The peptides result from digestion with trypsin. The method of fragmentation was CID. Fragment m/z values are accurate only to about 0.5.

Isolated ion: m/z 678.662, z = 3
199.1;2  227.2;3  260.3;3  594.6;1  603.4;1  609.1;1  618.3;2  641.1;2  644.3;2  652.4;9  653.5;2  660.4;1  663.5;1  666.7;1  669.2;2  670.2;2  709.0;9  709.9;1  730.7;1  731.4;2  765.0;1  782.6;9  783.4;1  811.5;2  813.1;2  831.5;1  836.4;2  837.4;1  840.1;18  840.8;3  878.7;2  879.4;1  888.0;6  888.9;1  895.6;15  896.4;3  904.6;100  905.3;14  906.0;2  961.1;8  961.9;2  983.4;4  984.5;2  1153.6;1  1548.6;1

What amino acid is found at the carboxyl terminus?
Residue: lysine (K).

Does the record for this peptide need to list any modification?
Negative.

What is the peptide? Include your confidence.
LLEDFIDDTEHLSMDLK
Confidence in the match: 99%

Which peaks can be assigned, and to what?
y15++ = 904.6 | y14++ = 840.1 | y15-H2O++ = 895.6 | y11++ = 652.4 | y12++ = 709.0 | y13++ = 782.6 | y16++ = 961.1 | b15++ = 888.0 | b2 = 227.2 | y2 = 260.3 | b6 = 731.4 | a2 = 199.1 | b5 = 618.3

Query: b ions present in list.
b2, b5, b6 and b15.

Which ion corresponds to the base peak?
m/z 904.6 is labelled y15++, which refers to the last 15 residues (EDFIDDTEHLSMDLK), charge 2+.

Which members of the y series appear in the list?
y2, y11, y12, y13, y14, y15 and y16.